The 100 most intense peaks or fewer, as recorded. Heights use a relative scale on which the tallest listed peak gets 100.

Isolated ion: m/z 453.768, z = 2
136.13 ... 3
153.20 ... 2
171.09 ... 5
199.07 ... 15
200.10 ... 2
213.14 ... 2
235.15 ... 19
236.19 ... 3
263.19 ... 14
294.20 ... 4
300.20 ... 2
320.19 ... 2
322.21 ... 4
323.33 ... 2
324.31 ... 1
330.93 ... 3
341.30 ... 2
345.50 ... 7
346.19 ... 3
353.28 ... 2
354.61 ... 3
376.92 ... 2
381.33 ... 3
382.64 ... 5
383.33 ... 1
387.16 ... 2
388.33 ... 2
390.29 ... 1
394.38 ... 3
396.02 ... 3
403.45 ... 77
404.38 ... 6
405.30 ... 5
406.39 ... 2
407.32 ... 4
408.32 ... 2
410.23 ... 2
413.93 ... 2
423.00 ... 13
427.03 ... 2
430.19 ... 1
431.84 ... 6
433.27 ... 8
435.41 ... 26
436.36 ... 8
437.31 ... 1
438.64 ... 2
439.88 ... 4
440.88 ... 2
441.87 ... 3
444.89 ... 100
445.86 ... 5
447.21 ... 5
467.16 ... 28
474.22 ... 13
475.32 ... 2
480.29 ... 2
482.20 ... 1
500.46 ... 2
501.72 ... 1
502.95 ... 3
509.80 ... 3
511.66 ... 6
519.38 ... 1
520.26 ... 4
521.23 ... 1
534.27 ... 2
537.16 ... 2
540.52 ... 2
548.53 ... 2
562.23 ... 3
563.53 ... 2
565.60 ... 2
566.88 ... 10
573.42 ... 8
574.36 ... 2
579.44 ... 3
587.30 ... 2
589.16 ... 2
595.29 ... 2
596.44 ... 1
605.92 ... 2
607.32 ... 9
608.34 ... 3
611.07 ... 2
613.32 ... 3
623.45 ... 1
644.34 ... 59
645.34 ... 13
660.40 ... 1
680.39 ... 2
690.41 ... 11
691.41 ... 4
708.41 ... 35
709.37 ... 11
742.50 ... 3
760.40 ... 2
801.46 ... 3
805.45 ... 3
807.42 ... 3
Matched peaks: {"171.09": "a2", "199.07": "b2", "294.20": "y2", "403.45": "y7++", "407.32": "y3", "444.89": "precursor-H2O++", "520.26": "y4", "521.23": "y4 isotope", "595.29": "b6-H2O", "607.32": "y5", "608.34": "y5 isotope", "613.32": "b6", "690.41": "y6-H2O", "708.41": "y6", "709.37": "y6 isotope", "805.45": "y7"}
Sequence: TPTSLLFK - confident, 99%
Modified residues: none | Formula: C43H71N9O12 | Theoretical neutral mass: 905.5222 Da | Share of listed intensity explained: 42% | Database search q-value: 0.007 | Observed mass: 905.521 Da | Order taken from the database: F7-K8

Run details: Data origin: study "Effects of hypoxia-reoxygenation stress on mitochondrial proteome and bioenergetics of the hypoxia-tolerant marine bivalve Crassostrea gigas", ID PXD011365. The sample material stems from Magallana gigas. Sample conditions: material: gill mitochondria; extract: phosphoprotein-enriched mitochondrial proteins. Digested with trypsin. MS2 resolution: low (0.5 m/z tolerance).